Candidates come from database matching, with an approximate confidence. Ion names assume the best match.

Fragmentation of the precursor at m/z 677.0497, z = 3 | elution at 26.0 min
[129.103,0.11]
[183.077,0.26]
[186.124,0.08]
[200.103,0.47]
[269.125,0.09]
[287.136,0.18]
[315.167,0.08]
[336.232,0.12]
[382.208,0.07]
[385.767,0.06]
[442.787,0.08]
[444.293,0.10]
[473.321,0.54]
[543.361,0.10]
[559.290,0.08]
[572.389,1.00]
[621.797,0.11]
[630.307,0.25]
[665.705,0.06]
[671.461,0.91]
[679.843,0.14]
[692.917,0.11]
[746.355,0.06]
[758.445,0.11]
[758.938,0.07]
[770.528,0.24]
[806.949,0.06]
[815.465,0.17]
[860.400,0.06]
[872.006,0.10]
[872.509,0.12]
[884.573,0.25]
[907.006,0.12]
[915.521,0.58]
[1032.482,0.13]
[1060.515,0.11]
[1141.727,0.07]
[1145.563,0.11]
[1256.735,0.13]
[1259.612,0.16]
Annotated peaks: 473.321 y4, 572.389 y5, 671.461 y6, 336.232 y6++, 770.528 y7, 385.767 y7++, 884.573 y8, 442.787 y8++, 1256.735 y12, 692.917 y13++, 758.445 y14++, 815.465 y15++, 872.006 y16++, 915.521 y17++, 200.103 b2, 287.136 b3, 1032.482 b10, 1145.563 b11, 1259.612 b12, 630.307 b12++, 679.843 b13++, 129.103 y1-H2O, 806.949 y15-NH3++, 907.006 y17-NH3++, 183.077 b2-NH3, 269.125 b3-H2O, 382.208 b4-H2O, 621.797 b12-NH3++, 315.167 SLN internal, 872.509 y16++ M+1
Best match: AQSLNMKDSGLNVVVGLRK (0.99)
Molecular formula: C86H153N27O27S
Error: +6.0 ppm
Matched intensity: 89%
Cleavages seen: 12 of 18
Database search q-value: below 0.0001
Protein match: Ketol-acid reductoisomerase (NADP(+)) (ilvC, Q6LZH4)
Neutral mass: 2028.127 Da

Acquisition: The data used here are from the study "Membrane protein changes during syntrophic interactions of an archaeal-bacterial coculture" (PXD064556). Organisms in this study: Nitratidesulfovibrio vulgaris str. Hildenborough and Methanococcus maripaludis S2. Sample conditions: treatment: monoculture; material: whole cells; medium: CCMA medium, anaerobic, 37 °C; time: stationary phase. The peptides come from proteins digested with trypsin. Note that the data were acquired on Orbitrap Exploris 480 with HCD fragmentation.